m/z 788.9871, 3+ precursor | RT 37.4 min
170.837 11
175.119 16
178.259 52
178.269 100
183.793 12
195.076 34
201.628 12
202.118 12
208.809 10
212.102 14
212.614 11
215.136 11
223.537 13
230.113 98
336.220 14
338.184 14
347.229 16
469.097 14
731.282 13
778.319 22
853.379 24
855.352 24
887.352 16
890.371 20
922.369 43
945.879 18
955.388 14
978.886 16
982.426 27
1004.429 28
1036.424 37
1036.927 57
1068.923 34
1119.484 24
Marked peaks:
- y1 +R, 175.119
- y2 +Y, 338.184
- y6, 853.379
- y7 +E, 982.426
- y8 +H, 1119.484
- y15++, 922.369
- b2 +TQ, 230.113
- y15-CH4SO++, 890.371
- b2-H2O, 212.102
- a2, 202.118
Peptide matches: {"TQYEAM[Oxidation]ASSNM[Oxidation]HEAEEWYR": 0.90}
PTMs: oxidation on M6 and oxidation on M11
Elemental formula: C99H141N27O37S2
Mass error: -1.2 ppm
Explained intensity: 33%
Bonds covered: 7 of 18
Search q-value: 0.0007
Measured neutral mass: 2363.939 Da

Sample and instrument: Experimental condition: organism: Papio (baboon). The protease here was trypsin. Tandem mass spectra were obtained on Orbitrap Fusion Lumos by means of HCD fragmentation.